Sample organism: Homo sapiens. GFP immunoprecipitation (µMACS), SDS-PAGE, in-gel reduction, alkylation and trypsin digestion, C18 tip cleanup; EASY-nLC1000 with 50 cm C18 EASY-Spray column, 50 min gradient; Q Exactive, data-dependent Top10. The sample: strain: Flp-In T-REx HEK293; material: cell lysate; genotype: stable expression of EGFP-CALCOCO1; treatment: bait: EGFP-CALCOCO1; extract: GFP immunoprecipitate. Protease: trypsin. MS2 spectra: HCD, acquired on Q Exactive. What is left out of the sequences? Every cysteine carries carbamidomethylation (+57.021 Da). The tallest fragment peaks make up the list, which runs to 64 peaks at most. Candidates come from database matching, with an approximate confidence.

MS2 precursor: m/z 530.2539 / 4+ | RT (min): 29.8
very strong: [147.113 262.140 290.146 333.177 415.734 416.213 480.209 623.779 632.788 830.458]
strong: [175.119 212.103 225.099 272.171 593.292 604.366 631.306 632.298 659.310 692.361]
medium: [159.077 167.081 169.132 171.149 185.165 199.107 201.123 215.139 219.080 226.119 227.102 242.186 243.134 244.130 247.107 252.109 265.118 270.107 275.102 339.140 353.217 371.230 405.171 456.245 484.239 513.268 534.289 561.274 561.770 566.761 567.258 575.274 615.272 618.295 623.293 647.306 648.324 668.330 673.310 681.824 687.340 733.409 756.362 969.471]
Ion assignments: 147.113 [y1], 262.140 [y2], 333.177 [y3], 480.209 [y4], 593.292 [y5], 756.362 [y6], 969.471 [y8], 242.186 [b2], 371.230 [b3], 534.289 [b4], 648.324 [b5], 575.274 [b9^2], 632.298 [b10^2], 681.824 [b11^2], 244.130 [y2-H2O], 416.213 [y4-CH4SO], 692.361 [y6-CH4SO], 353.217 [b3-H2O], 631.306 [b5-NH3], 566.761 [b9-NH3^2], 623.293 [b10-H2O^2], 623.779 [b10-NH3^2], 673.310 [b11-NH3^2], 339.140 [NSH internal], 567.258 [b9-NH3^2 isotope]
Putative IDs: {"KLEYNYNSHNVYIM[Oxidation]ADK": "secure"}
Modifications: oxidation on M14
Elemental formula: C94H140N24O30S
Calculated monoisotopic mass: 2116.9888 Da
Precursor error: -1.1 ppm
Backbone bonds with an ion: 12 of 16
Species: Aequorea victoria
Precursor neutral mass: 2116.986 Da